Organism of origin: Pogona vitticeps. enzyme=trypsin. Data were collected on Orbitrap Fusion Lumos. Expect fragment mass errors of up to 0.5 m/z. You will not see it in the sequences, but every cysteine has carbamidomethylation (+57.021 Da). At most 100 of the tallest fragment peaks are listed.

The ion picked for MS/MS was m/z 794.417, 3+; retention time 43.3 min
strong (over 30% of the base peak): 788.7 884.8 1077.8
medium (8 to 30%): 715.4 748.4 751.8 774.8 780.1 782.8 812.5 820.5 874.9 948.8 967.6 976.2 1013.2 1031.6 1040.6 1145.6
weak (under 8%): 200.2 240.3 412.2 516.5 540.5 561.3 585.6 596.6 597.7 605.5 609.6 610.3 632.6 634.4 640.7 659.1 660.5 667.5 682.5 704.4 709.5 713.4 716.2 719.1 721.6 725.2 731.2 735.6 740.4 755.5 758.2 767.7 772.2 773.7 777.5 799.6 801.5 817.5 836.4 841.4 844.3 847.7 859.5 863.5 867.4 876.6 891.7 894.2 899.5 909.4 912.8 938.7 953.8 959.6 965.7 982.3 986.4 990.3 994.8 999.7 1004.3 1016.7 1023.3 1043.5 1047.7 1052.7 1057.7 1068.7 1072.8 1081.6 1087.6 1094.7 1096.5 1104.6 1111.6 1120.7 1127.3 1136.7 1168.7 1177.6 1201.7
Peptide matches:
  QVEEKPQRIQNPSVNTNMLR - confident, 99%
Mods: none; Elemental formula: C99H169N33O33S; Calculated monoisotopic mass: 2380.2281 Da; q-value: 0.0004; Observed mass: 2380.229 Da; Order taken from the database: P6-Q10, P12-V14, T16-R20
Fragment annotation: 788.7 p-18^3+, 884.8 y15^2+, 1077.8 y18^2+, 1031.6 y9, 948.8 y16^2+, 1013.2 y17^2+, 874.9 b15^2+, 748.4 y6, 715.4 b12-18^2+, 1145.6 y10, 967.6 a8, 751.8 y19^3+, 200.2 a2, 634.4 y5